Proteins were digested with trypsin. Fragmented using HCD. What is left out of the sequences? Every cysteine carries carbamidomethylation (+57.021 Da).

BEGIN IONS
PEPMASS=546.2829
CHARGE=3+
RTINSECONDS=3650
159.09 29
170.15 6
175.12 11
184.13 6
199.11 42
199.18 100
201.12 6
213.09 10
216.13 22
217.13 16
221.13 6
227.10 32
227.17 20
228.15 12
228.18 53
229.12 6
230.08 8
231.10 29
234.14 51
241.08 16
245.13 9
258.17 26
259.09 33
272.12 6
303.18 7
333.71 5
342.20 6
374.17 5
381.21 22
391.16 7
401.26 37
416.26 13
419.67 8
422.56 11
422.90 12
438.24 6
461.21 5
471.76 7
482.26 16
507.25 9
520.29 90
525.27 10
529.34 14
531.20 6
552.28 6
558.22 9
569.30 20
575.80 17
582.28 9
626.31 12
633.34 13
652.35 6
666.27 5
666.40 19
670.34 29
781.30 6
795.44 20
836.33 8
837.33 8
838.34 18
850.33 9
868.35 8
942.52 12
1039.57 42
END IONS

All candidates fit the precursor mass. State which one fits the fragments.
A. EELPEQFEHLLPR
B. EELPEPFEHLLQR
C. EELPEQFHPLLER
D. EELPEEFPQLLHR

B.

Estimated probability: 99%
Explained peaks: 520.29 [y8^2], 1039.57 [y8], 259.09 [b2], 231.10 [a2], 795.44 [y6], 666.40 [y5], 575.80 [y9-H2O^2], 241.08 [b2-H2O], 529.34 [y4], 633.34 [y10^2], 416.26 [y3], 422.90 [y10^3 isotope], 942.52 [y7], 422.56 [y10^3], 175.12 [y1], 471.76 [y7^2], 303.18 [y2], 374.17 [int EPF], 333.71 [y5^2]